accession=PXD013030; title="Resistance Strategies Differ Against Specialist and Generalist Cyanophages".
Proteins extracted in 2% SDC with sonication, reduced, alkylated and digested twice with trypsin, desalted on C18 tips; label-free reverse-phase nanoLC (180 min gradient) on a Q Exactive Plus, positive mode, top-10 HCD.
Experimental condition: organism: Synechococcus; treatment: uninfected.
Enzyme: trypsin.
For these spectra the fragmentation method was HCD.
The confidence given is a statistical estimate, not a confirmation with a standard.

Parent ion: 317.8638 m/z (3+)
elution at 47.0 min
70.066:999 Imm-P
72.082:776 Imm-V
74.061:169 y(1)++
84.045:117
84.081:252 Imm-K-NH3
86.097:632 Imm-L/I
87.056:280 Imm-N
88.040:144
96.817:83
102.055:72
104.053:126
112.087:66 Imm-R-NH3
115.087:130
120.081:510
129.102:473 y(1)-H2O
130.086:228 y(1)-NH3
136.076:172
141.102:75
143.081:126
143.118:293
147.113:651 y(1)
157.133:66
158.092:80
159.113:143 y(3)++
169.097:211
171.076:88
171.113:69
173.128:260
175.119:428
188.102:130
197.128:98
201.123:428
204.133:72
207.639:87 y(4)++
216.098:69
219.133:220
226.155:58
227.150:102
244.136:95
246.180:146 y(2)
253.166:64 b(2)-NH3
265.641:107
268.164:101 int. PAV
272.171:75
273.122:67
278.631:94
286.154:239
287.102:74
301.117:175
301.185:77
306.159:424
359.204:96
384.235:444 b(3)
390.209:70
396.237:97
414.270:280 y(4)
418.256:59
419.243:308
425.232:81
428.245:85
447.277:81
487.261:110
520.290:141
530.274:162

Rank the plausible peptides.
LRNPGPAVK
Probability correct: 0.99

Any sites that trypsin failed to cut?
Yes, 1; the enzyme did not cut after R2.

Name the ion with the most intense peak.
m/z 70.066 is assigned as Imm-P, that is, the immonium ion of proline.

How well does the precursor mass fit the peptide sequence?
The expected m/z is 317.8627, making the error +3.6 ppm.

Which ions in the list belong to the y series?
y1, y2, y3 and y4.